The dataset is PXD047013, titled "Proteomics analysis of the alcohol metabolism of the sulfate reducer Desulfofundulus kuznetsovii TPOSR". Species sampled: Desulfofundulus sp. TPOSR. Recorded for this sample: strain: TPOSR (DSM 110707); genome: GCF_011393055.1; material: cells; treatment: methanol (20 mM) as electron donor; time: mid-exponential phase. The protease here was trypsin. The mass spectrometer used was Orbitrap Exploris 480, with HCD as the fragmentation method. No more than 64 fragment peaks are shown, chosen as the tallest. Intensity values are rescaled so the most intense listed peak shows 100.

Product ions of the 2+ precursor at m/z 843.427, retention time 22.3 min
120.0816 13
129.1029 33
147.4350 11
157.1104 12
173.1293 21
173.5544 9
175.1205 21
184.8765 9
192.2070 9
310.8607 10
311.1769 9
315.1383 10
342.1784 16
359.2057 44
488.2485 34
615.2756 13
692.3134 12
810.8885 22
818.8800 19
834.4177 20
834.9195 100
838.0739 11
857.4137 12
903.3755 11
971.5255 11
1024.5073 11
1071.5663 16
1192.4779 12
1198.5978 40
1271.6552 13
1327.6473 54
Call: REEAEIEVLEEPSR
Match probability: 90%
Next best: none
Modifications: none
Formula: C70H116N20O28
Calculated monoisotopic mass: 1684.8268 Da
Cleavages seen: 6 of 13
From protein: RNA-binding protein KhpB (khpB, A0A1M6D2K9)
Location: 26-39
Precursor neutral mass: 1684.839 Da
Order not shown by the fragments: R1-E3, A4-E5, I6-E7, V8-E10, P12-S13
Assigned peaks: [(157.11, "y1-18"), (175.12, "y1"), (342.18, "y3-17"), (359.21, "y3"), (488.25, "y4"), (615.28, "b5"), (834.42, "precursor-18(2+)"), (834.92, "precursor-17(2+)"), (857.41, "b7"), (1071.57, "y9"), (1198.60, "b10"), (1271.66, "y11"), (1327.65, "b11")]